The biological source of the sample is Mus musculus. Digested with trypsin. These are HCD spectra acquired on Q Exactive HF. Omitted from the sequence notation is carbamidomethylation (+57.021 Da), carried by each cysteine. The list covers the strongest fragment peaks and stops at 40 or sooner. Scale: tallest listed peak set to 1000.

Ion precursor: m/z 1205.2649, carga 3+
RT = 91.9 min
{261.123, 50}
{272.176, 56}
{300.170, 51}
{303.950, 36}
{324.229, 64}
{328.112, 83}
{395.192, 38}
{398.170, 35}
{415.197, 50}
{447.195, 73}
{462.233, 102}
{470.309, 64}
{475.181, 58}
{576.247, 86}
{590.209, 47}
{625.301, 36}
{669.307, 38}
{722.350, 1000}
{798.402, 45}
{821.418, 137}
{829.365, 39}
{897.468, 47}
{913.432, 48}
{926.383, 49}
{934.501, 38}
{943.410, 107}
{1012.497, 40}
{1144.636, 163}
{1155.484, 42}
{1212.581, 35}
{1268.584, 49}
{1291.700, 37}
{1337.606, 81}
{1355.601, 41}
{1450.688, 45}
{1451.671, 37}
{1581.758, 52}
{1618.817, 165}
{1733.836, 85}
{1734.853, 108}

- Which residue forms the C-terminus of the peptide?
  K, lysine.

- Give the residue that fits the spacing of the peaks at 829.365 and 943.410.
  Difference 114.045, in line with asparagine (N) (residue mass 114.043).

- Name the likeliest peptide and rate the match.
  AVAQDNTENPDLSIIWIDPDDFPLLVPYWEK
Probability: 0.99

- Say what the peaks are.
  internal PY at 261.123 | internal IW-CO at 272.176 | internal IW at 300.170 | internal PLL at 324.229 | internal DPD at 328.112 | internal WID at 415.197 | y3 at 462.233 | internal PDDF at 475.181 | internal PYWE at 576.247 | y4 at 625.301 | y5 at 722.350 | y6 at 821.418 | b8 at 829.365 | b9-NH3 at 926.383 | y7 at 934.501 | b9 at 943.410 | y9 at 1144.636 | b11 at 1155.484 | b12 at 1268.584 | y10 at 1291.700 | b13-H2O at 1337.606 | b13 at 1355.601 | b14-H2O at 1450.688 | b14-NH3 at 1451.671 | b15 at 1581.758 | y13 at 1618.817 | y14 at 1733.836 | y14 iso1 at 1734.853

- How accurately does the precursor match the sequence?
  The error is +1.8 ppm, given a calculated m/z of 1205.2628.

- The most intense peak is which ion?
  m/z: 722.350 | Ion: y5 | Description: the last 5 residues (PYWEK), charge 1+

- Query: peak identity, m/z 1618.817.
  Peak m/z 1618.817 -> y13: the last 13 residues (PDDFPLLVPYWEK), charge 1+.